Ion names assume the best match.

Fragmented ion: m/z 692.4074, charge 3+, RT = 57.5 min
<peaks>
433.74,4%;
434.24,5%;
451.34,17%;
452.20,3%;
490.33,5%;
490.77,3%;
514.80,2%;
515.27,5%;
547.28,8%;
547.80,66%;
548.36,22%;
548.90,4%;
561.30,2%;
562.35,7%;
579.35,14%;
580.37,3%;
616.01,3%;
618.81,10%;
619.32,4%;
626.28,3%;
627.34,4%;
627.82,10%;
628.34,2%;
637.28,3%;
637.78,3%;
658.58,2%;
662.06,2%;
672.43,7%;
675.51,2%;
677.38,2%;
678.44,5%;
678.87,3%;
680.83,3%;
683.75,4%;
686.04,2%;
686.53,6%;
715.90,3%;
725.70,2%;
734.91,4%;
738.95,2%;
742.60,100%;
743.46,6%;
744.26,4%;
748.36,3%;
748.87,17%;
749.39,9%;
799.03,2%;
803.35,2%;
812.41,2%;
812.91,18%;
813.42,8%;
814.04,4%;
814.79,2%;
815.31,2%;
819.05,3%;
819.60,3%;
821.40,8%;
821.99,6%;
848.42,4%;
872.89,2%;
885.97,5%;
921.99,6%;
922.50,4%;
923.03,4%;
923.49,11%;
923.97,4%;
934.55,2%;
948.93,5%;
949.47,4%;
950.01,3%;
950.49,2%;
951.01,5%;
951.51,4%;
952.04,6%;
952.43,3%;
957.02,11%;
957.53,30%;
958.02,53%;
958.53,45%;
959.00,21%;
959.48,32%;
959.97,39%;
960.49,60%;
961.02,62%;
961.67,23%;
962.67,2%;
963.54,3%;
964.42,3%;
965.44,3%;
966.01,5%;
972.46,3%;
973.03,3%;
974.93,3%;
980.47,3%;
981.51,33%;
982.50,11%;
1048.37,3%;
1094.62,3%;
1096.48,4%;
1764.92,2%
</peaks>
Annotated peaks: 451.34 [y1 +K(+304.21)]; 579.35 [y2 +Q]; 981.51 [y5 +C(+57.02)EL]; 1096.48 [y6 +D]; 1094.62 [b4]; 547.80 [b4++]; 627.82 [b5++ +C(+57.02)]; 748.87 [b7++ +EL]; 813.42 [b8++ +Q]; 562.35 [y2-NH3]; 618.81 [b5-H2O++]; 821.40 [y4 or y8++]; 452.20 [y1 M+1]; 580.37 [y2 M+1]; 982.50 [y5 M+1]
Proposed sequence: (+304.21)-EK(+304.21)LDC(+57.02)ELQK(+304.21)
Posterior probability: 99%
Could also be: none in contention
Elemental formula: C72[13C]21H158N16[15N]6O27S | Mass error: +4.3 ppm | Explained intensity: 21% | Bond coverage: 5 of 8 | Observed mass: 2074.200 Da | Order not fixed by the main ion series: E1-L3, E6-L7

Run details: Organism of origin: Macaca mulatta. Adult male rhesus macaques consumed daily THC edibles with stepwise dose increases, then stopped THC; each animal served as its own control. Seminal fluid was sampled before THC, at moderate and heavy THC doses, and after discontinuation, and compared by TMT quantitative proteomics. Experimental condition: run type: fraction series; material: seminal fluid; mixed conditions: pre-THC, moderate THC, heavy THC and post-discontinuation samples plus pooled reference. enzyme=trypsin. The instrument was Orbitrap Fusion. Low-resolution MS/MS; allow 0.5 m/z on fragment masses.